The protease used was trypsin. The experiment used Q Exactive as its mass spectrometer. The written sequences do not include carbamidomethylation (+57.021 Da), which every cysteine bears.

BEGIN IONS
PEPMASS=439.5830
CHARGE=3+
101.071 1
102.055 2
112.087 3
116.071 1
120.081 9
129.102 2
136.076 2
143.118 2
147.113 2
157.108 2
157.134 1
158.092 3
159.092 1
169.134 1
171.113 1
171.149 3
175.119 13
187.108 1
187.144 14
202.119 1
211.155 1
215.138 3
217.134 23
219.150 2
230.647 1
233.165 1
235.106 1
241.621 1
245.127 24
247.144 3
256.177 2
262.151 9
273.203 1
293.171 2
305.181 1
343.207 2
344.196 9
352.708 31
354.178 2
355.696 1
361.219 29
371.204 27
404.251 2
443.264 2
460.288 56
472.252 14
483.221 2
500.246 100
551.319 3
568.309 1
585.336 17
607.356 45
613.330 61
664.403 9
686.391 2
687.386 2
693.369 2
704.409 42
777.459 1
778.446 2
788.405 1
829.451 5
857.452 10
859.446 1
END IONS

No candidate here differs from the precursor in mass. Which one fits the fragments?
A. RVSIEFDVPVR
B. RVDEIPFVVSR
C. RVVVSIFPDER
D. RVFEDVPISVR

Option B, RVDEIPFVVSR. b and y ion matches: 5 for A, 14 for B, 2 for C and 3 for D.

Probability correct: 0.99
Ions assigned:
102.055,E immonium
112.087,R-NH3 immonium
120.081,b2-NH3 2+
157.108,y1-H2O
158.092,y1-NH3
175.119,y1
187.108,internal-VS
219.150,internal-FV-CO
230.647,y4 2+
241.621,b4-H2O 2+
245.127,y2-NH3
247.144,internal-FV
256.177,b2
262.151,y2
343.207,a3
344.196,y3-NH3
352.708,y6 2+
354.178,b3-NH3
355.696,b6 2+
361.219,y3
371.204,b3
443.264,y4-NH3
460.288,y4
472.252,a4
483.221,b4-NH3
500.246,b4
585.336,a5
607.356,y5
613.330,b5
687.386,y6-NH3
704.409,y6
829.451,a7
857.452,b7